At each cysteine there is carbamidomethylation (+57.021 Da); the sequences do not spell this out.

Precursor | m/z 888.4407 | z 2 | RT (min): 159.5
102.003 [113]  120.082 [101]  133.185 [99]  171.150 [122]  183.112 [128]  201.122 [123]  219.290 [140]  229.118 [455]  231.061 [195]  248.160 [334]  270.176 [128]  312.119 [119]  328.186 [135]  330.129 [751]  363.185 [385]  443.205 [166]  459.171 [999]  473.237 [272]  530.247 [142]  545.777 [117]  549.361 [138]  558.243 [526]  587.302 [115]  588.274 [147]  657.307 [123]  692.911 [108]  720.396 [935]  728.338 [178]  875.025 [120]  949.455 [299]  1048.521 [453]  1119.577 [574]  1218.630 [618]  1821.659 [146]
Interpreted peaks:
120.082 F immonium
201.122 internal VE-28
229.118 internal VE
231.061 b(2)
248.160 y(2)
312.119 b(3)-18
328.186 internal VEV
330.129 b(3)
363.185 y(3)
459.171 b(4)
473.237 internal DPFI
530.247 a(5)
558.243 b(5)
657.307 b(6)
720.396 y(6)
728.338 b(7)
949.455 y(8)
1048.521 y(9)
1119.577 y(10)
1218.630 y(11)
Putative IDs:
1. DDVEVVAVNDPFIDTK - 0.99
Modifications: none
Elemental formula: C78H122N18O29
Monoisotopic mass: 1774.8625 Da
Error: +2.4 ppm
Bond coverage: 10 of 15

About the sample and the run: Source organism: Physcomitrium patens. The proteins underwent trypsin digestion. Recorded with HCD fragmentation (instrument: Q Exactive).